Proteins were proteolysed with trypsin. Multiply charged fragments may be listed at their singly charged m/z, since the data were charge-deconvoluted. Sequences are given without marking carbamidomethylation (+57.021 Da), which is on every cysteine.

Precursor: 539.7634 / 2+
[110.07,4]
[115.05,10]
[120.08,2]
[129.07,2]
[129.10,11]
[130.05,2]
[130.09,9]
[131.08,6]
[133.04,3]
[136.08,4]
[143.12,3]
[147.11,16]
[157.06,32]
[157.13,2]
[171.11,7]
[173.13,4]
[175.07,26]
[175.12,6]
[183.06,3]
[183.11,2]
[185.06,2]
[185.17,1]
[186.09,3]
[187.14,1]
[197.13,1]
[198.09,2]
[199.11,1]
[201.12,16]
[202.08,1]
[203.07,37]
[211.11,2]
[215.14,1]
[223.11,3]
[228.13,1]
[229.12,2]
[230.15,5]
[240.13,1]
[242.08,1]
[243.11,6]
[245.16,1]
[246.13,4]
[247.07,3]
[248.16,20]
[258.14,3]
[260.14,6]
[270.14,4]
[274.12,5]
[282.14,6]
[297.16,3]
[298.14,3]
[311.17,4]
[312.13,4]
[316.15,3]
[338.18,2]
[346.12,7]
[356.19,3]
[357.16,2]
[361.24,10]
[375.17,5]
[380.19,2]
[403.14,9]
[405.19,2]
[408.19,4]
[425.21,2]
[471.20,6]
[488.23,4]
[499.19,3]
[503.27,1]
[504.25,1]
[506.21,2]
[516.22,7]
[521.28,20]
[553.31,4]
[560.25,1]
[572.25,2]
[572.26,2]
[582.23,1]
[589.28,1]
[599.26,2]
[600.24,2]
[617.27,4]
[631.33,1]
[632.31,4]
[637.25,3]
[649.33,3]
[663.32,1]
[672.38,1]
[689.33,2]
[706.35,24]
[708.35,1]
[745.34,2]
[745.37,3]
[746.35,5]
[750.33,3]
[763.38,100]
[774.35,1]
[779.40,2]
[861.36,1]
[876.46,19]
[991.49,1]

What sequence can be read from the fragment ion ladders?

The uncharged mass of the precursor at m/z 539.7634 (2+) is 1077.512 Da.

Take water plus a proton (19.018) as the start and read the y series from the C-terminus:
y1 147.11: +128.09 = K
y2 248.16: +101.05 = T
y3 361.24: +113.08 = L/I
y4 521.28: +160.04 = C(+57.02)
y5 649.33: +128.05 = Q
y6 706.35: +57.02 = G
y7 763.38: +57.03 = G
y8 876.46: +113.08 = L/I
y9 991.49: +115.03 = D
Remainder from the last y ion to MH+: 87.03 = S

Stepping through the b ions from the N-terminus, beginning from a proton (1.007):
b2 203.07: +202.06 = tentatively A + M, or D + S, order unknown
b3 316.15: +113.08 = L/I

The matching sequence is SDLGGQCLTK, which has a calculated mass of 1077.512 Da. The mass differences alone cannot distinguish L from I.

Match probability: 0.99
Assignments:
m/z 115.05: int. GG
m/z 129.10: y1-H2O
m/z 130.09: y1-NH3
m/z 133.04: imm(C(cam))
m/z 143.12: int. LG-CO
m/z 147.11: y1
m/z 171.11: int. LG
m/z 175.07: a2
m/z 185.06: b2-H2O
m/z 186.09: int. GQ
m/z 187.14: int. LT-CO
m/z 197.13: int. LT-H2O
m/z 201.12: int. DL-CO
m/z 203.07: b2
m/z 215.14: int. LT
m/z 228.13: int. LGG
m/z 229.12: int. DL
m/z 230.15: y2-H2O
m/z 243.11: int. GGQ
m/z 246.13: int. CL-CO
m/z 248.16: y2
m/z 274.12: int. CL
m/z 298.14: b3-H2O
m/z 316.15: b3
m/z 346.12: int. GQC
m/z 356.19: int. LGGQ
m/z 361.24: y3
m/z 403.14: int. GGQC
m/z 503.27: y4-H2O
m/z 504.25: y4-NH3
m/z 521.28: y4
m/z 632.31: y5-NH3
m/z 649.33: y5
m/z 689.33: y6-NH3
m/z 706.35: y6
m/z 745.37: y7-H2O
m/z 746.35: y7-NH3
m/z 763.38: y7
m/z 876.46: y8
m/z 991.49: y9